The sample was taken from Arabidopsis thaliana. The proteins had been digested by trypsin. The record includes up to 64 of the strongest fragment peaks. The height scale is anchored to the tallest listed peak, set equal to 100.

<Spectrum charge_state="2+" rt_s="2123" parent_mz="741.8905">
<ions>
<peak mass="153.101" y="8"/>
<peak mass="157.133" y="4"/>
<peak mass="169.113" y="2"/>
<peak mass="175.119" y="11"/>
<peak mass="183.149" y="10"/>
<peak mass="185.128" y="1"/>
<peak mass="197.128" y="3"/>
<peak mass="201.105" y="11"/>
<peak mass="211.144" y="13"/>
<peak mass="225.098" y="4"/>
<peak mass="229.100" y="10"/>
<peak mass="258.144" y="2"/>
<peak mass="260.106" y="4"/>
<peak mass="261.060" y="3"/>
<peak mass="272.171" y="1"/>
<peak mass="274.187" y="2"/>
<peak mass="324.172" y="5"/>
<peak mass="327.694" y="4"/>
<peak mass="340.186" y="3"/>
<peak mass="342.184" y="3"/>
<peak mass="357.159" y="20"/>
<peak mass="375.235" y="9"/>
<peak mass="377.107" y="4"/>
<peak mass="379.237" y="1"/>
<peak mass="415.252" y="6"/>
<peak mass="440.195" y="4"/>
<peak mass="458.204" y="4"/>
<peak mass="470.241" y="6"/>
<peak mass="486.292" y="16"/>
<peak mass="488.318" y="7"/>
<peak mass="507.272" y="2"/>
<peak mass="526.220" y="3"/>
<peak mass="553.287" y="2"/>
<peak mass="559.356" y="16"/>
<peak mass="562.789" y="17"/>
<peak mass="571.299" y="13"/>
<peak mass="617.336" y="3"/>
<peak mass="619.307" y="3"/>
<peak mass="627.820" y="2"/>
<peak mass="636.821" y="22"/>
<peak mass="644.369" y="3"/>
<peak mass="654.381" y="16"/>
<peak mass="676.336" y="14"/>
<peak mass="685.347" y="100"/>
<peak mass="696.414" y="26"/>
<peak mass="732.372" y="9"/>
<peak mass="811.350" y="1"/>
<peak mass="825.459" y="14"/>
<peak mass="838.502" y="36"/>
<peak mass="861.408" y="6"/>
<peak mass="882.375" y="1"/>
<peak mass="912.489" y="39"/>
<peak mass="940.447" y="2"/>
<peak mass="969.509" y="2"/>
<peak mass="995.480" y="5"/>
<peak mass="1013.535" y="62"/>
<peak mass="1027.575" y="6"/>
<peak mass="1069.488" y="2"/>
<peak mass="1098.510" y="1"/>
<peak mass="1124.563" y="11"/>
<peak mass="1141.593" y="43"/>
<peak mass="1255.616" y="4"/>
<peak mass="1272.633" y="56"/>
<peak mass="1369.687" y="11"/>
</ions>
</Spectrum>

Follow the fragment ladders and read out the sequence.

At charge 2+, a precursor m/z of 741.8905 gives a neutral mass of 1481.766 Da.

y ladder (C-terminus first), start = water + proton (19.018):
y1 175.119: +156.101 = R
y2 274.187: +99.068 = V
y3 375.235: +101.048 = T
y4 488.318: +113.083 = L/I
y5 559.356: +71.038 = A
y6 696.414: +137.058 = H
y7 825.459: +129.045 = E
y8 912.489: +87.030 = S
y9 1013.535: +101.046 = T
y10 1141.593: +128.058 = Q
y11 1272.633: +131.040 = M
y12 1369.687: +97.054 = P
Delta mass, final y ion to intact peptide (MH+): 113.09 = L/I

b ladder (N-terminus first), start = proton (1.007):
b2 211.144: +210.137 = perhaps L/I + P (order unknown)
b3 342.184: +131.040 = M
b4 470.241: +128.057 = Q

The matched peptide is IPMQTSEHALTVR, calculated mass 1481.766 Da. Caveat: nothing in these steps tells L from I.

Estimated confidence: 0.99
Assigned peaks:
175.12 → y(1)
274.19 → y(2)
375.24 → y(3)
488.32 → y(4)
559.36 → y(5)
696.41 → y(6)
825.46 → y(7)
912.49 → y(8)
1013.54 → y(9)
507.27 → y(9)++
1141.59 → y(10)
1272.63 → y(11)
636.82 → y(11)++
1369.69 → y(12)
685.35 → y(12)++
211.14 → b(2)
342.18 → b(3)
470.24 → b(4)
1124.56 → y(10)-NH3
562.79 → y(10)-NH3++
1255.62 → y(11)-NH3
627.82 → y(11)-H2O++
676.34 → y(12)-H2O++
324.17 → b(3)-H2O
183.15 → a(2)
157.13 → AL-CO internal
185.13 → AL internal
201.11 → PM-CO internal
229.10 → PM internal
260.11 → MQ internal
357.16 → PMQ internal
458.20 → PMQT internal